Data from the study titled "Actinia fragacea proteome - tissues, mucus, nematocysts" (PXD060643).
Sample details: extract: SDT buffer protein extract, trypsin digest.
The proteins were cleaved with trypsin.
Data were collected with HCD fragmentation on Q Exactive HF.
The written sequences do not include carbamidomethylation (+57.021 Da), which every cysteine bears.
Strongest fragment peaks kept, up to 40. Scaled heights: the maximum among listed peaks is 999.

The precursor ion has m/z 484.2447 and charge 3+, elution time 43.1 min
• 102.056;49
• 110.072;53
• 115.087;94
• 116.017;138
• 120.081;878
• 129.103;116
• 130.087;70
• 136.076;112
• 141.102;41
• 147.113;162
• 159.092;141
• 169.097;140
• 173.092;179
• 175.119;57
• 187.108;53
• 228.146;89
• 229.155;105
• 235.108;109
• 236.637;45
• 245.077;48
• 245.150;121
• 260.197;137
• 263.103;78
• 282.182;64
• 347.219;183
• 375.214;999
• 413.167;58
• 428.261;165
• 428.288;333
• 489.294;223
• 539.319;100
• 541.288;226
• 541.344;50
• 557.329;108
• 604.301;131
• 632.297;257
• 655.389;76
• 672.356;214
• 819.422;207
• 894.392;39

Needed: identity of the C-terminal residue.
Lysine, K.

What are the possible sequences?
1) RAFPCFDEPALK: 99%

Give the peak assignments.
102.056 (Imm-E), 120.081 (Imm-F), 129.103 (y1-H2O), 130.087 (y1-NH3), 141.102 (internal PA-CO), 147.113 (y1), 169.097 (internal PA), 228.146 (b2), 235.108 (internal FD-CO), 236.637 (b4^2+), 245.077 (internal DE), 260.197 (y2), 263.103 (internal FD), 282.182 (internal PAL), 347.219 (a3), 375.214 (b3), 413.167 (internal DEPA), 428.288 (y4), 539.319 (y5-H2O), 557.329 (y5), 604.301 (a5), 632.297 (b5), 672.356 (y6), 819.422 (y7), 894.392 (b7)